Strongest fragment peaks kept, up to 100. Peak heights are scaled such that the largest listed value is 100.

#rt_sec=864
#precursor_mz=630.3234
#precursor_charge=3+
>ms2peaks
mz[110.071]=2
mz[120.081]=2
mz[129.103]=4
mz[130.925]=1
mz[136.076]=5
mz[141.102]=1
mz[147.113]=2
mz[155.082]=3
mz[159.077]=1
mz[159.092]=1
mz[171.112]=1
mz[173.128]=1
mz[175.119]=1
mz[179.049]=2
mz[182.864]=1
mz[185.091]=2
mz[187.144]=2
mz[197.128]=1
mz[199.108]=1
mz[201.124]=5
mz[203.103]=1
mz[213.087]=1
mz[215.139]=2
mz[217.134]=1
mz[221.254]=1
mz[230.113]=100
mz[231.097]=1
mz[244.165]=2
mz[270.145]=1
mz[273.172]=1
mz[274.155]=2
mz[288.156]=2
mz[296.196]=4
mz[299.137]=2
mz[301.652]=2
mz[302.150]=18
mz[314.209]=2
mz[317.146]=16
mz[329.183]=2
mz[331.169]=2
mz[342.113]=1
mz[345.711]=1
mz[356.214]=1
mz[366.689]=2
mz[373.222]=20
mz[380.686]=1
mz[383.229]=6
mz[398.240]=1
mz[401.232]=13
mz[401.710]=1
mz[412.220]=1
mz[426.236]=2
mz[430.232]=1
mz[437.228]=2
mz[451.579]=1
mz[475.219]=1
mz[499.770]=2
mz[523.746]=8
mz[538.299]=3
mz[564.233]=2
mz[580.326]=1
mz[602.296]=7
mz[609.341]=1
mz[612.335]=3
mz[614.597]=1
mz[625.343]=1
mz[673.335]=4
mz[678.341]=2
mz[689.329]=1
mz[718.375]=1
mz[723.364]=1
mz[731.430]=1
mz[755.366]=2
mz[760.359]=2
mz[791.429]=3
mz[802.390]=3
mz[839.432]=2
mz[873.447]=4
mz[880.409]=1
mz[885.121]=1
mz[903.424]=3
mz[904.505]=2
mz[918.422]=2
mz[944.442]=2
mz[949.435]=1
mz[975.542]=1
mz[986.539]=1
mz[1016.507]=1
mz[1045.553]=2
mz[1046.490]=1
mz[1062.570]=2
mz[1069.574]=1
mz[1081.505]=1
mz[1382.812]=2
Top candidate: APEEHPVLLTEAPM[Oxidation]NPK [fairly high]
Modifications: oxidation on M14 | Formula: C83H133N21O27S | Intensity explained: 12% | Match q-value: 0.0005 | Protein match: Actin (ACT1, P60010) | Protein's organism: Saccharomyces cerevisiae | Termini: one end was not made by the enzyme
Explained peaks: {"147.113": "y1", "244.165": "y2", "602.296": "y5", "301.652": "y5^2", "673.335": "y6", "903.424": "y8", "1016.507": "y9", "760.359": "b7", "380.686": "b7^2", "873.447": "b8", "437.228": "b8^2", "986.539": "b9", "129.103": "y1-H2O", "538.299": "y5-CH4SO", "1069.574": "b10-H2O", "141.102": "a2", "270.145": "a3", "110.071": "Imm-H"}

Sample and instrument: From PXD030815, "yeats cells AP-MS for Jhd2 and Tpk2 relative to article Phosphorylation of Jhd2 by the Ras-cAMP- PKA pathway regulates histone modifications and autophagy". This one is from Saccharomyces cerevisiae. Sample conditions: material: affinity-purified protein complexes from cell lysate; medium: YPD rich medium; time: grown to OD600 1.0; extract: anti-FLAG or IgG bead affinity purification, on-bead trypsin digest. Digestion of the proteins employed trypsin. Spectra were acquired by HCD fragmentation; the instrument was Q Exactive HF.